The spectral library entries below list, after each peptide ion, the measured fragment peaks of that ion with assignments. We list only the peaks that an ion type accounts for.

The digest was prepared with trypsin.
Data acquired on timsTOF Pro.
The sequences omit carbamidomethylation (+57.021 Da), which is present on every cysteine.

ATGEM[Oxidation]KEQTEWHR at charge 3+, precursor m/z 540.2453
312.172(0.04) [y2]
437.187(0.04) [b8-H2O²⁺]
498.256(0.19) [y3]
627.293(0.15) [y4]
686.313(0.07) [y10-H2O²⁺]
695.307(0.05) [y10²⁺]
728.348(0.25) [y5]
765.834(0.07) [y12-NH3²⁺]
774.348(0.09) [y12²⁺]
838.386(0.06) [y6-H2O]
839.373(0.03) [y6-NH3]
856.407(0.18) [y6]
967.427(0.04) [y7-H2O]
974.417(0.08) [b9-H2O]
985.440(0.24) [y7]
1057.479(0.05) [b10-CH4SO]
1113.554(0.13) [y8]
1260.585(0.20) [y9]
1289.557(0.04) [b11-H2O]
1382.640(0.69) [y11-CH4SO]
1428.638(0.15) [y11-H2O]
1446.636(1.00) [y11]
1529.657(0.20) [y12-H2O]
1547.681(0.28) [y12]
Reliability: 99%